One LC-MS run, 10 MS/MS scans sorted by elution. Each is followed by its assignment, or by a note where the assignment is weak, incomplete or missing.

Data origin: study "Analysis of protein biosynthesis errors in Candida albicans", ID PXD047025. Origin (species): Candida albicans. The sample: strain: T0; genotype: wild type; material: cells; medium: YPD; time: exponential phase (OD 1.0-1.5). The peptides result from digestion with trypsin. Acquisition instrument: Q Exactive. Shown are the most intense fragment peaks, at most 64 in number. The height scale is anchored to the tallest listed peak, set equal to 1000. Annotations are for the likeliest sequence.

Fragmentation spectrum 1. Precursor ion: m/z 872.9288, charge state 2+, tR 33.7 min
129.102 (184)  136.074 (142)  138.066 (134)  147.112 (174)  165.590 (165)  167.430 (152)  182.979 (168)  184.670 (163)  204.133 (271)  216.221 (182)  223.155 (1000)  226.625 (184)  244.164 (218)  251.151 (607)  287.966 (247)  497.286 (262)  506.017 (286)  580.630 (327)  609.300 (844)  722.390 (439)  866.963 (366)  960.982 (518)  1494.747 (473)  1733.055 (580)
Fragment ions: 223.155 a2 | 609.300 b6 | 251.151 b2 | 722.390 b7 | 204.133 y2 | 129.102 y1-18 | 147.112 y1 | 136.074 immonium Y
Putative IDs:
  HIDTAAIYGNEEQVGK	90%
Calculated monoisotopic mass: 1743.8428 Da
Mass error: +0.2 ppm
Bonds covered: 5 of 15
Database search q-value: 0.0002
From protein: Glycerol 2-dehydrogenase (NADP(+)) (GCY1, Q5ADT4)
Location: 50-65
Taxon: Candida albicans
Observed mass: 1743.843 Da

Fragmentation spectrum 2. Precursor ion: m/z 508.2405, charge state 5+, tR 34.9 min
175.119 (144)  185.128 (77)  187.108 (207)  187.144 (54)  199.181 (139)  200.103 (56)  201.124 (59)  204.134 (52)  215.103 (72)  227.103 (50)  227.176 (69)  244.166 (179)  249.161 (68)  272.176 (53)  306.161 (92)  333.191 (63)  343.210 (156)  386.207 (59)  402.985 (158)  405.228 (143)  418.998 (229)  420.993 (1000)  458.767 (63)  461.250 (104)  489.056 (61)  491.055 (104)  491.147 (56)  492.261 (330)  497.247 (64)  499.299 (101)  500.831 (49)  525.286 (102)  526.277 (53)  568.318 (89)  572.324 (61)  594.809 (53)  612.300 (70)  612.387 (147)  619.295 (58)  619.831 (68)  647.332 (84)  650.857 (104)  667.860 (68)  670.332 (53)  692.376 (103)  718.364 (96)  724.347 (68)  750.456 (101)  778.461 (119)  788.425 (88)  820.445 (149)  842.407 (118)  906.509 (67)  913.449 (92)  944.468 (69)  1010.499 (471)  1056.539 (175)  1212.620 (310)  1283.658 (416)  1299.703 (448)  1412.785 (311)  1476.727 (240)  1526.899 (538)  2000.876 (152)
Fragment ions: 492.261 y4 | 175.119 y1 | 405.228 y3 | 692.376 y6 | 306.161 y2 | 667.860 y12^2+ | 906.509 y8 | 491.147 b4
Putative IDs:
  MEDDPEAADKTPHGHITSLSVMR	90%
Calculated monoisotopic mass: 2536.1686 Da
Mass error: -1.0 ppm
Bonds covered: 8 of 22
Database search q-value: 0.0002
From protein: Peptide alpha-N-acetyltransferase complex A subunit (CAALFM_CR10400WA, A0A1D8PU80)
Location: 90-112
Taxon: Candida albicans
Observed mass: 2536.166 Da

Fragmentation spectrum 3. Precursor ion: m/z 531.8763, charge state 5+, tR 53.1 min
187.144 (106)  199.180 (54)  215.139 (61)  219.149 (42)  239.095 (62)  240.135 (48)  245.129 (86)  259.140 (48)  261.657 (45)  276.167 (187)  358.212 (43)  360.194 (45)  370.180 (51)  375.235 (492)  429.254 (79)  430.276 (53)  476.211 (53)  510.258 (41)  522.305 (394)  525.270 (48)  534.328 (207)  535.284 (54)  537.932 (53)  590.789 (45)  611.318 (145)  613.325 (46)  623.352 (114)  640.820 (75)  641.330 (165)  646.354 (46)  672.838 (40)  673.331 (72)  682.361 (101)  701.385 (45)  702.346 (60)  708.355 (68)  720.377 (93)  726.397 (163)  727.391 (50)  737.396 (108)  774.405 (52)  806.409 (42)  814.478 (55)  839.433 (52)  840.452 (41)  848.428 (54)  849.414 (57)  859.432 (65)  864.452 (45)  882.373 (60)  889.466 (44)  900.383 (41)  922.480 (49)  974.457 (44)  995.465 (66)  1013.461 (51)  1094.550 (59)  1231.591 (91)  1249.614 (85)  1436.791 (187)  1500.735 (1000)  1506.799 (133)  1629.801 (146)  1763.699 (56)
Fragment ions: 375.235 y3 | 522.305 y4 | 276.167 y2 | 623.352 y5 | 737.396 y6 | 720.377 y6-17 | 1231.591 b11-18 | 1249.614 b11 | 673.331 b12-17^2+ | 995.465 b9-18 | 882.373 b8-18 | 849.414 y7-17 | 848.428 y7-18 | 1013.461 b9 | 259.140 y2-17 | 240.135 b2-18 | 360.194 y6-18^2+ | 261.657 y4^2+ | 358.212 y3-17 | 900.383 b8 | 672.838 b12-18^2+
Putative IDs:
  EKHEGGFDLVHIKDALENTFVTR	90%
Calculated monoisotopic mass: 2654.3453 Da
Mass error: -0.1 ppm
Bonds covered: 8 of 22
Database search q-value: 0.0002
Observed mass: 2654.345 Da

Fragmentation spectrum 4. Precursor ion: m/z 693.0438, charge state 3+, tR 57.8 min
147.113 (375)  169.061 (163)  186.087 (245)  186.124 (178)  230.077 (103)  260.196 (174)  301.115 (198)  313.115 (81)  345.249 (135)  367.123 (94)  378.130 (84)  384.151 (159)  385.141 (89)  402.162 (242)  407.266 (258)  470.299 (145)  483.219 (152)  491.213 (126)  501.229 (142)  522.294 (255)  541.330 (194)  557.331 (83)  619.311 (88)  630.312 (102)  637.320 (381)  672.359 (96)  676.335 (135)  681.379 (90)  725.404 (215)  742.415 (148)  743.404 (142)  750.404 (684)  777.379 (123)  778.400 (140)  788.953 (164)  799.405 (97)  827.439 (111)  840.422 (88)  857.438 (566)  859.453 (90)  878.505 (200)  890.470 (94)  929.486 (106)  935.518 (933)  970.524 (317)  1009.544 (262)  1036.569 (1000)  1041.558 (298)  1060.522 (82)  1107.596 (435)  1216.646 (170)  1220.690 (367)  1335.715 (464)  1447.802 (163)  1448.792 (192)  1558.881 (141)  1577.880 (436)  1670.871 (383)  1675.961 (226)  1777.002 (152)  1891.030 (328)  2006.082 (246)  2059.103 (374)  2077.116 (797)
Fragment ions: 1036.569 y9 | 935.518 y8 | 2077.116 prec | 750.404 y6 | 857.438 b8 | 1335.715 y12 | 1107.596 y10 | 1670.871 b16 | 637.320 y5 | 147.113 y1 | 1220.690 y11 | 970.524 b9 | 1041.558 b10 | 407.266 y3 | 522.294 y4 | 2006.082 y18 | 186.087 b2 | 402.162 b4 | 1675.961 y15 | 878.505 y7 | 301.115 b3 | 1448.792 y13 | 186.124 int(GK) | 260.196 y2 | 788.953 y14^2+ | 169.061 b2-17 | 384.151 b4-18 | 1777.002 y16 | 483.219 b5-18 | 742.415 b7 | 470.299 int(KIDL) | 501.229 b5 | 1558.881 y14-18 | 491.213 int(IDDF) | 230.077 int(ND) | 619.311 y5-18 | 378.130 int(DDF)
Putative IDs:
  ANDTVKIDLATGKIDDFIK	99%
Calculated monoisotopic mass: 2076.1103 Da
Mass error: -0.3 ppm
Bonds covered: 18 of 18
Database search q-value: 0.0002
Observed mass: 2076.110 Da

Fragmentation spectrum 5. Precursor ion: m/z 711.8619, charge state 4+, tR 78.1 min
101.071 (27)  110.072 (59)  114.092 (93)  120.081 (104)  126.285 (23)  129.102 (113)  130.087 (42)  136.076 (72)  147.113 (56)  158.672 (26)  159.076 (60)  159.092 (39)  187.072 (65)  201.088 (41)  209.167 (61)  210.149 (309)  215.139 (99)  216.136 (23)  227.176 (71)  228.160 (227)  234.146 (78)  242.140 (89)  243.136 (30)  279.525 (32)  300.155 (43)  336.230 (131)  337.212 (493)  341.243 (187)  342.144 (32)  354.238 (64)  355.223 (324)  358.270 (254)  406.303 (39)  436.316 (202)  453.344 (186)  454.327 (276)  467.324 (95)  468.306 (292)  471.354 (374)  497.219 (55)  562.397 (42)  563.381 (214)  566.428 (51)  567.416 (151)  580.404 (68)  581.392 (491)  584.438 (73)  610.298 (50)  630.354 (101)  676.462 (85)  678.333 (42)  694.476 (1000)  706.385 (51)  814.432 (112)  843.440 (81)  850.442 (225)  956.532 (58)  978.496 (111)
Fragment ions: 129.102 y1-18 | 814.432 b8 | 843.440 y7 | 234.146 y2 | 187.072 b2 | 159.076 a2 | 110.072 immonium H | 956.532 y8 | 147.113 y1 | 706.385 y6 | 300.155 b3 | 130.087 y1-17 | 159.092 immonium W | 101.071 immonium Q | 216.136 y2-18
Putative IDs:
  DALTEKGVITTQAENMWIHMDIISK	90%
Calculated monoisotopic mass: 2843.4198 Da
Mass error: -0.4 ppm
Bonds covered: 8 of 24
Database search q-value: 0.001
From protein: Spermidine synthase (SPE3, Q59Z50)
Location: 190-214
Taxon: Candida albicans
Observed mass: 2843.418 Da

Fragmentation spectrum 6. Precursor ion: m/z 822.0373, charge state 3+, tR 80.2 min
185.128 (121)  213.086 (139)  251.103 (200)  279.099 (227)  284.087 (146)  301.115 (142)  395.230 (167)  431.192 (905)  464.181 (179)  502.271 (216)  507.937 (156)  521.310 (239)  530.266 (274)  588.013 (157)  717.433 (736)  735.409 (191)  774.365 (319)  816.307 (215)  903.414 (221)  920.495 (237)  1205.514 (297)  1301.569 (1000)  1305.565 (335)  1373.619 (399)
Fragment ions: 1301.569 y10 | 431.192 int(PAFD) | 774.365 y6 | 530.266 int(PAFDV) | 903.414 y7 | 464.181 b4 | 395.230 y3 | 284.087 b3-17 | 301.115 b3
Putative IDs:
  GQDYVPAFDVAPDWESYEFTK	90%
Calculated monoisotopic mass: 2463.0907 Da
Mass error: -0.2 ppm
Bonds covered: 6 of 20
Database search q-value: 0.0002
Observed mass: 2463.090 Da

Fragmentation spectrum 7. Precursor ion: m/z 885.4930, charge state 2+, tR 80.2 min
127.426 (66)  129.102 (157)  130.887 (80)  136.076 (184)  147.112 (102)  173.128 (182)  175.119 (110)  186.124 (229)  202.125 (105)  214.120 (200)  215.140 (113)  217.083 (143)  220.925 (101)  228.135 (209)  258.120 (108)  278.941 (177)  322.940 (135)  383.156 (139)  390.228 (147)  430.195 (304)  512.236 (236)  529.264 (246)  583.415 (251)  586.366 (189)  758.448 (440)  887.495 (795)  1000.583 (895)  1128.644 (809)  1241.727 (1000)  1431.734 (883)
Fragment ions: 1241.727 y12 | 1000.583 y10 | 1128.644 y11 | 887.495 y9 | 758.448 y8 | 430.195 b4 | 529.264 b5 | 512.236 b5-17 | 186.124 int(NV-28) | 228.135 int(IN) | 214.120 int(NV) | 586.366 y6 | 175.119 y1
Putative IDs:
  SDINVLQLETAVGAAIR	99%
Calculated monoisotopic mass: 1768.9683 Da
Mass error: +1.8 ppm
Bonds covered: 8 of 16
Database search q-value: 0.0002
From protein: UTP--glucose-1-phosphate uridylyltransferase (UGP1, Q59KI0)
Location: 353-369
Taxon: Candida albicans
Observed mass: 1768.971 Da

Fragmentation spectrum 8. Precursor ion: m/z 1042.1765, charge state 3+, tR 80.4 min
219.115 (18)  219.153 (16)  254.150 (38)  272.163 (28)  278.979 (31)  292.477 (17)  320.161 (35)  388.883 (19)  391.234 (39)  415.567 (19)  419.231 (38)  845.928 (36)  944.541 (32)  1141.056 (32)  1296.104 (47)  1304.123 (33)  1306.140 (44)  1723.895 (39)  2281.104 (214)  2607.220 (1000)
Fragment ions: 2607.220 y23 | 2281.104 y20 | 391.234 a4 | 254.150 b3-18 | 419.231 b4 | 320.161 int(TAF) | 1304.123 y23^2+ | 1141.056 y20^2+ | 272.163 b3 | 219.115 int(AF)
Putative IDs:
  VTAFVPNDGC(cam)LNFVDENDEVLLAGFGRR	60%
Observed mass: 3123.508 Da

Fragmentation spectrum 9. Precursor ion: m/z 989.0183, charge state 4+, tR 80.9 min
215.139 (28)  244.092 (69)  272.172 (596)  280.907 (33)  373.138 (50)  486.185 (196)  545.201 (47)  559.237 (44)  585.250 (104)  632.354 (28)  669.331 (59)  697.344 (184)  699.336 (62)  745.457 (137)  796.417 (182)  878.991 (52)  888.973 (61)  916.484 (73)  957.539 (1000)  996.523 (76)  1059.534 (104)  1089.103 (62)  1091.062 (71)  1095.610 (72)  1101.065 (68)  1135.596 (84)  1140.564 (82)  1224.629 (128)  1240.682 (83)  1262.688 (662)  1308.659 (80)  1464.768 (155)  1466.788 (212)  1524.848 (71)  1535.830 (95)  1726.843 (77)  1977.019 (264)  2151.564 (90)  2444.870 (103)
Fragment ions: 957.539 y9 | 1262.688 y12 | 1466.788 b13 | 486.185 b4 | 1464.768 y14 | 745.457 y7 | 585.250 b5 | 1535.830 y15 | 1308.659 y25^2+ | 916.484 b17^2+ | 244.092 int(DQ) | 1101.065 b20-17^2+ | 373.138 int(DQE) | 215.139 int(TL)
Putative IDs:
  (ac)-ADQEVLVLRGTLEGHNGWVTSLATTPAHPDLLLSGSR	90%
Calculated monoisotopic mass: 3952.0443 Da
Mass error: -0.0 ppm
Bonds covered: 10 of 36
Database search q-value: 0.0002
From protein: Small ribosomal subunit protein RACK1 (ASC1, P83774)
Location: 2-38
Taxon: Candida albicans
Observed mass: 3952.044 Da

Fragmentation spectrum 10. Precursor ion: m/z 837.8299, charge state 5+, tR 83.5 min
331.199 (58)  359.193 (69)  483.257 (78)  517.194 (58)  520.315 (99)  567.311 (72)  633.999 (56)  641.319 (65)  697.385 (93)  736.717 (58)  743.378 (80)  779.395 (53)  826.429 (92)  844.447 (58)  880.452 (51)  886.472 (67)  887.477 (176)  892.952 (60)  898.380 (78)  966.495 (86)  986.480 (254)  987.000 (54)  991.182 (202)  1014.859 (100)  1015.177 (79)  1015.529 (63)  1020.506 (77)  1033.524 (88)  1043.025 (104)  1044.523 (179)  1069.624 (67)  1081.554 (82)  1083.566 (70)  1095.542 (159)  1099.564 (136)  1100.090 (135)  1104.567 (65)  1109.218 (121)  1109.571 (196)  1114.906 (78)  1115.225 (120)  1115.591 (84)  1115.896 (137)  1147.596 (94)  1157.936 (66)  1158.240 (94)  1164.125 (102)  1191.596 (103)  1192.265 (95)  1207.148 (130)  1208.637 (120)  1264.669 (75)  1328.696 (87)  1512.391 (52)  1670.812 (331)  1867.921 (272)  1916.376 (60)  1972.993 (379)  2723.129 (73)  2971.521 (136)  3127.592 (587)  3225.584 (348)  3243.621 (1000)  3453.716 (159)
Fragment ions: 3225.584 y28-17 | 1670.812 y13 | 1867.921 y15-17 | 986.480 y16^2+ | 3453.716 y30-17 | 1095.542 y8 | 1099.564 y18^2+ | 1207.148 y20^2+ | 1208.637 y9 | 1043.025 y17^2+ | 1191.596 y9-17 | 697.385 b8-18 | 826.429 b9-18 | 966.495 y7 | 1081.554 y28^3+ | 743.378 y11^2+ | 483.257 b6-18 | 359.193 b4 | 331.199 a4 | 844.447 b9
Putative IDs:
  TSAVAALTEVNSADEAELSKLISTINANYIEKYEENRK	90%
Calculated monoisotopic mass: 4184.1125 Da
Mass error: +0.2 ppm
Bonds covered: 12 of 37
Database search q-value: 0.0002
From protein: Large ribosomal subunit protein eL8B (RPL8B, Q5ANA1)
Location: 195-232
Taxon: Candida albicans
Observed mass: 4184.113 Da